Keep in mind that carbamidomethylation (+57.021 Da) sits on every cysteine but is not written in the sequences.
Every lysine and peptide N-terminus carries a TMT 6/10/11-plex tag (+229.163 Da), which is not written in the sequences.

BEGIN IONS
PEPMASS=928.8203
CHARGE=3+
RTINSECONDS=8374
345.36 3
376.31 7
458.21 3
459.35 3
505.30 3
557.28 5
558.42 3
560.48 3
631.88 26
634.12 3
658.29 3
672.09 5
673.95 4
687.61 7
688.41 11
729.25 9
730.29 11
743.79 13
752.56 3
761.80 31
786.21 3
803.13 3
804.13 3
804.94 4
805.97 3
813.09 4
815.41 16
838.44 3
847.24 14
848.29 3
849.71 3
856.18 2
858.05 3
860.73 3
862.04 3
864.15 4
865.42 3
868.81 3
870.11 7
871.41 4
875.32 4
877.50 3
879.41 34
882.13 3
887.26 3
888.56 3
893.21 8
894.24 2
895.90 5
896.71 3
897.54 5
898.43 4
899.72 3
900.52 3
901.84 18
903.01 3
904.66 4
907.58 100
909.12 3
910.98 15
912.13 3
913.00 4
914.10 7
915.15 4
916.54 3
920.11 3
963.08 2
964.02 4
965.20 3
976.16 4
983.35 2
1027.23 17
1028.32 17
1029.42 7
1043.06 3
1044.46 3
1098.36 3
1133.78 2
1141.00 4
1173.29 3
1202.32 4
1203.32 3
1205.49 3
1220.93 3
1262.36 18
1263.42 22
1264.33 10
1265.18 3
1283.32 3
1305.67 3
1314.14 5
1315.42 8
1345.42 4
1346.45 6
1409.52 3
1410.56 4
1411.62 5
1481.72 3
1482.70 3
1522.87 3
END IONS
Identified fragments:
634.12: y3
804.13: y5
1262.36: y9
1409.52: y10
761.80: y11 2+
879.41: y13 2+
658.29: b4
1027.23: b7
910.98: b14 2+
729.25: y4-H2O
730.29: y4-NH3
901.84: b14-NH3 2+ or b14-H2O 2+
Candidates, best first:
1. DLVTQQLPHLM[Oxidation]PSNCGLEEK isolated at M+1 [35%]
2. DLVTQQLPHLM[Oxidation]PSN[Deamidated]CGLEEK [25%]
3. DLVTQQ[Deamidated]LPHLM[Oxidation]PSNCGLEEK [10%]

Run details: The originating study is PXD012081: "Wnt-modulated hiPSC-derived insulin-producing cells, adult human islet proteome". Organism(s): Homo sapiens. Conditions of this sample: run type: fraction series; material: hiPSC-derived pancreatic endocrine cells and adult pancreatic islets (mixed in TMT pool); extract: basic pH reversed-phase peptide fraction. Enzyme used for proteolysis: trypsin. Which instrument and fragmentation? Orbitrap Fusion and CID. Expect fragment mass errors of up to 0.5 m/z.